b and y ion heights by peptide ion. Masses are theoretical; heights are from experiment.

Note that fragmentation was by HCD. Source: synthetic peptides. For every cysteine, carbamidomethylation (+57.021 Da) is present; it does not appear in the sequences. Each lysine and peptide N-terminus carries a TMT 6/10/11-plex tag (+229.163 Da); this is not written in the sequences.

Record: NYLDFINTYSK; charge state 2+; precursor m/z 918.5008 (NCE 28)
344.21 44 b1
376.28 33 y1
463.31 44 y2
507.28 44 b2
620.36 44 b3
626.37 22 y3
727.42 22 y4
735.39 100 b4
841.46 44 y5
882.46 22 b5
954.55 11 y6
995.54 22 b6
1101.61 44 y7
1216.64 11 y8

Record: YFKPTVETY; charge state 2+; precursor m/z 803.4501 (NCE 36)
182.08 12 y1
283.13 10 y2
393.23 36 b1
497.81 5 b4^2
540.30 31 b2
548.33 67 b5^2
597.87 45 b6^2
662.39 100 b7^2
709.34 12 y6
712.91 28 b8^2
897.56 21 b3
994.61 2 b4
1066.60 14 y7
1095.66 7 b5
1194.73 4 b6
1213.67 12 y8
1323.77 4 b7

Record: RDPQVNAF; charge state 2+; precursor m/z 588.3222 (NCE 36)
166.09 19 y1
237.12 9 y2
351.17 3 y3
363.71 34 b4^2
386.27 7 b1
413.24 17 b5^2
470.26 100 b6^2
501.30 46 b2
505.78 21 b7^2
598.35 10 b3
675.35 11 y6
726.41 19 b4
825.48 9 b5
939.52 15 b6
1010.56 3 b7

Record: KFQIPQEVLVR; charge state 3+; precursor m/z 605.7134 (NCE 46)
175.12 60 y1
274.19 8 y2
294.22 24 b1^2
367.75 36 b2^2
387.27 8 y3
420.75 1 y7^2
431.78 100 b3^2
486.34 23 y4
488.32 37 b4^2
536.85 4 b5^2
587.43 16 b1
600.88 19 b6^2
615.38 11 y5
665.40 15 b7^2
714.93 1 b8^2
734.50 10 b2
743.44 12 y6
840.49 49 y7
862.56 16 b3
953.58 6 y8
975.64 6 b4
1081.64 3 y9
1228.70 5 y10

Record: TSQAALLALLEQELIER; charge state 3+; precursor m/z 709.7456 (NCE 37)
175.12 21 y1
304.16 16 y2
331.22 2 b1
417.25 17 y3
418.25 5 b2
530.33 17 y4
546.31 10 b3
617.35 30 b4
659.37 14 y5
688.38 95 b5
787.43 29 y6
801.47 100 b6
914.55 20 b7
916.47 52 y7
985.59 31 b8
1029.56 42 y8
1098.67 8 b9
1142.64 22 y9
1211.76 2 b10
1213.68 19 y10
1326.76 6 y11

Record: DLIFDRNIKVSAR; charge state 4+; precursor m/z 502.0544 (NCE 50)
175.12 46 y1
246.16 6 y2
333.19 12 y3
345.20 100 b1
391.59 3 y8^3
395.26 8 y5^2
432.26 13 y4
451.80 5 y6^2
458.28 77 b2
495.28 6 b6^2
508.82 9 y7^2
552.31 6 b7^2
554.34 2 y12^3
571.37 33 b3
608.85 2 b8^2
717.92 2 y10^2
718.43 5 b4
787.48 1 b9^2
833.46 9 b5